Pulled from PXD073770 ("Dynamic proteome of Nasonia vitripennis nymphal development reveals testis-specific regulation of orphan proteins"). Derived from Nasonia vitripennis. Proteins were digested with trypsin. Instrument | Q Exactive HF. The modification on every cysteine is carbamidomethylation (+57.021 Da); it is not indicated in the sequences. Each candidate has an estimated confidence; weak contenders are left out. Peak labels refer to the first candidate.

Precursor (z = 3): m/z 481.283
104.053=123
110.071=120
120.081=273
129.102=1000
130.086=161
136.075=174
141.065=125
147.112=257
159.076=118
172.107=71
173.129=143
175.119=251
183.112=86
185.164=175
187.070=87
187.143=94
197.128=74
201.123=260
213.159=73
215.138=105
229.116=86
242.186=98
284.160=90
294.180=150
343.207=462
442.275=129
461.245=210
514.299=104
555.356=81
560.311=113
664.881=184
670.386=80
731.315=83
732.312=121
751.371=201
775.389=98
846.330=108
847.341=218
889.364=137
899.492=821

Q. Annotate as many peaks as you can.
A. 175.119: y1 +R | 461.245: y4 +ANT | 560.311: y5 +V | 899.492: y8 +PEL | 514.299: y9^2+ +K | 664.881: y12^2+ +STL | 201.123: b2 +IS | 183.112: b2-H2O | 284.160: b3-H2O | 173.129: a2

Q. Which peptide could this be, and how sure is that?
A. ISTLKPELVANTR (prob. 99%)
Probably co-isolated: WKGTDDADLVPAR (3+, m/z 481.91): 343.207: y3 | 442.275: y4 | 555.356: y5 | 670.386: y6 | 889.364: b8